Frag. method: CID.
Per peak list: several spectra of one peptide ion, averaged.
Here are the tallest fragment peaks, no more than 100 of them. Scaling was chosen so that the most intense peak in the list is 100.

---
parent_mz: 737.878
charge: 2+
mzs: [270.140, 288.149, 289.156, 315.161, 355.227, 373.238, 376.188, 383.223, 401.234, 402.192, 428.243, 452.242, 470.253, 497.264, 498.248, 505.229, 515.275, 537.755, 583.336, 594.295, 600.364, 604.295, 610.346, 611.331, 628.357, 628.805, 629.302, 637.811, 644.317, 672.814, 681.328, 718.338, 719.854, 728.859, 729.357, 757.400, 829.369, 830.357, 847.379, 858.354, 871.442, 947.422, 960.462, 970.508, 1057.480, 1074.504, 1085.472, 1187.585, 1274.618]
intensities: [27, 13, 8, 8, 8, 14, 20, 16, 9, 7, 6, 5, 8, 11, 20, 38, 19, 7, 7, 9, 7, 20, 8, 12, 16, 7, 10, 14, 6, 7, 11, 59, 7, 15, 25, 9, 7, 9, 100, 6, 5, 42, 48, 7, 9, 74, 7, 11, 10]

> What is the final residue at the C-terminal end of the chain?
Arginine, i.e. R.

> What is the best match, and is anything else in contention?
LSSINLENVESNR, firm

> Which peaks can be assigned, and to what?
289.16 [y2] | 376.19 [y3] | 505.23 [y4] | 604.30 [y5] | 718.34 [y6] | 847.38 [y7] | 960.46 [y8] | 1074.50 [y9] | 537.76 [y9²⁺] | 1187.59 [y10] | 594.30 [y10²⁺] | 1274.62 [y11] | 637.81 [y11²⁺] | 681.33 [y12²⁺] | 288.15 [b3] | 401.23 [b4] | 515.28 [b5] | 628.36 [b6] | 757.40 [b7] | 871.44 [b8] | 970.51 [b9] | 829.37 [y7-H2O] | 830.36 [y7-NH3] | 1057.48 [y9-NH3] | 628.81 [y11-H2O²⁺] | 629.30 [y11-NH3²⁺] | 672.81 [y12-NH3²⁺] | 270.14 [b3-H2O] | 383.22 [b4-H2O] | 497.26 [b5-H2O] | 498.25 [b5-NH3] | 610.35 [b6-H2O] | 611.33 [b6-NH3] | 373.24 [a4] | 600.36 [a6] | 728.86 [precursor-H2O²⁺] | 729.36 [precursor-NH3²⁺] | 315.16 [internal SIN] | 402.19 [internal SSIN] | 428.24 [internal SINL] | 470.25 [internal INLE]

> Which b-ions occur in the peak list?
b3, b4, b5, b6, b7, b8 and b9.

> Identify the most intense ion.
The peak at m/z 847.379 belongs to y7, i.e. the last 7 residues (ENVESNR), charge 1+.